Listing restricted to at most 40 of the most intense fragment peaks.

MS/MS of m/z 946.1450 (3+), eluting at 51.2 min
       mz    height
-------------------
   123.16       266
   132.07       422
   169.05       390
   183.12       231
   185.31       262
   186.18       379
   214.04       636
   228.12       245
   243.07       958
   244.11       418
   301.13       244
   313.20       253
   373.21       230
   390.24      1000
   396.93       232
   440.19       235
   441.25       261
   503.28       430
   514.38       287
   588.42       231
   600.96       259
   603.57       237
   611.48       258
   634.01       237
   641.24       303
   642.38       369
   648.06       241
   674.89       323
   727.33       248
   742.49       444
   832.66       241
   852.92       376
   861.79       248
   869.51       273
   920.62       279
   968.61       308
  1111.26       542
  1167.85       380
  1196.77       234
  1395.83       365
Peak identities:
mz,ion
920.62,y8
648.06,y11++ +NFI
1395.83,y12 +T
861.79,y15++ +EVV
1111.26,y20++
1167.85,y21++ +L
243.07,b2 +NQ
390.24,b3 +F
503.28,b4 +I
373.21,b3-NH3
968.61,b9-NH3
588.42,a5
Leading candidate: NQFILGPTNEEVVTNFIGSEIHSYK (confidence 0.90)
Modifications: none | Monoisotopic mass: 2835.4079 Da | Cleavages seen: 8 of 24 | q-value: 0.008 | Precursor neutral mass: 2835.413 Da | Residues whose order the peaks leave open: N1-Q2, G6-E10, E11-V13, N15-I17, G18-K25

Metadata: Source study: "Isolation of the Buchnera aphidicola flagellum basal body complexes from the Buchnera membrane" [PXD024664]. Taxonomy: Buchnera aphidicola str. APS (Acyrthosiphon pisum). Sample conditions: strain: APS (symbiont of Acyrthosiphon pisum); material: Buchnera cells isolated from pea aphids; host: Acyrthosiphon pisum line LSR1, 4th instar. Proteins were subjected to digestion with trypsin. The experiment used Orbitrap Fusion as its mass spectrometer. Fragment m/z values are accurate only to about 0.5.